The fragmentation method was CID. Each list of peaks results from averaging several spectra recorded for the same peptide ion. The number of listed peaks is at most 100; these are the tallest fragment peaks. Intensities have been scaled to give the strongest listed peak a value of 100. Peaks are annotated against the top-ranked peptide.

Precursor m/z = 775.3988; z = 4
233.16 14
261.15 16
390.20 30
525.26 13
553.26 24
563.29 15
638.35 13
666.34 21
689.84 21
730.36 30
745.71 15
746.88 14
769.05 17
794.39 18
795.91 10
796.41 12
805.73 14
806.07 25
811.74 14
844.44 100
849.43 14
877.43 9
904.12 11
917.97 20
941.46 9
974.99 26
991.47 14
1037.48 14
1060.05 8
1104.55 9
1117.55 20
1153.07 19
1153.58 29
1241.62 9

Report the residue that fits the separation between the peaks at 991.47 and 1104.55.
Delta = 113.08; match: leucine or isoleucine (L/I) (residue mass 113.08).

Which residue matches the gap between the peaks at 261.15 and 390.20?
For a gap of 129.05, the match is glutamate (E), with residue mass 129.04.

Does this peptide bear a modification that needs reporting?
Yes. On the peptide: deamidation on N8.

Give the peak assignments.
mz,ion
730.36,y6
877.43,y7
991.47,y8
1104.55,y9
1241.62,y10
689.84,y11^2+
795.91,y13^2+
844.44,y14^2+
563.29,y14^3+
917.97,y15^2+
974.99,y16^2+
1060.05,y18^2+
1117.55,y19^2+
1153.07,y20^2+
769.05,y20^3+
811.74,y21^3+
849.43,y22^3+
261.15,b2
390.20,b3
553.26,b4
666.34,b5
794.39,b6
1037.48,b9
233.16,a2
525.26,a4
638.35,a5
796.41,y13^2+ isotope
1153.58,y20^2+ isotope

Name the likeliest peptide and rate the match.
LFEYLQAN(+0.98)GLNFPVIHHINFPETIDR
How sure: near certain

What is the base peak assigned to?
What appears at m/z 844.44 is y14^2+, namely the last 14 residues (PVIHHINFPETIDR), charge 2+.

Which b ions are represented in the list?
b2, b3, b4, b5, b6 and b9.

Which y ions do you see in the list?
y6, y7, y8, y9, y10, y11, y13, y14, y15, y16, y18, y19, y20, y21 and y22.

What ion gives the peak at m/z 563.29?
Assignment for m/z 563.29: y14^3+, i.e. the last 14 residues (PVIHHINFPETIDR), charge 3+.